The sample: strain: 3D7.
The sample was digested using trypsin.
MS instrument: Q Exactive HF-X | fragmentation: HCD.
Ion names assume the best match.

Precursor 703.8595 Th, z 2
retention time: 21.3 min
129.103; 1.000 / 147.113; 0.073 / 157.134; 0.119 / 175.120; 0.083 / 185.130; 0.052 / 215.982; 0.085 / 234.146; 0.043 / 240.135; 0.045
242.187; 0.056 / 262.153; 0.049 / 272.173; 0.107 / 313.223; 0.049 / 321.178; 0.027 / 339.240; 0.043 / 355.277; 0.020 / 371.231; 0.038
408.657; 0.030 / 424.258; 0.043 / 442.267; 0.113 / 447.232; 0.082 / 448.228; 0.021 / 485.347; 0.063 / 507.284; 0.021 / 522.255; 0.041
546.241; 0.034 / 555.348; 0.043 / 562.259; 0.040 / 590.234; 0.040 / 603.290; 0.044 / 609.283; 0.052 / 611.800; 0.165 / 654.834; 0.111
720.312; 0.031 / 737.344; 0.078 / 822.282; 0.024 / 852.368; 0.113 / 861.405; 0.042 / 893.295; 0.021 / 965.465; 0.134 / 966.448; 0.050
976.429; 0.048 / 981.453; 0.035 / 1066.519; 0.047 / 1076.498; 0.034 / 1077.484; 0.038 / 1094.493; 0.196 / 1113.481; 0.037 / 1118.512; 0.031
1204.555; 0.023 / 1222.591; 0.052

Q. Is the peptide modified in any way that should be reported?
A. None to report.

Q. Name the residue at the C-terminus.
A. K = lysine.

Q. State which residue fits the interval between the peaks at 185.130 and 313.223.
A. gap=128.093; residue=lysine (K); residue mass=128.095

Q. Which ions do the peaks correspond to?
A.
* 147.113 = y1
* 234.146 = y2
* 321.178 = y3
* 522.255 = y5
* 609.283 = y6
* 737.344 = y7
* 852.368 = y8
* 965.465 = y9
* 1094.493 = y10
* 1222.591 = y11
* 611.800 = y11++
* 185.130 = b2
* 313.223 = b3
* 442.267 = b4
* 555.348 = b5
* 129.103 = y1-H2O
* 720.312 = y7-NH3
* 1076.498 = y10-H2O
* 1077.484 = y10-NH3
* 603.290 = y11-NH3++
* 424.258 = b4-H2O
* 157.134 = a2
* 371.231 = int LKE

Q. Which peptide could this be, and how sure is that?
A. ALKELDQSSNSSK, probability 99%

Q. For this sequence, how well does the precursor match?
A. Taking 703.8597 as the calculated m/z, the error equals -0.3 ppm.

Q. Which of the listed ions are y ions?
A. y1, y2, y3, y5, y6, y7, y8, y9, y10 and y11.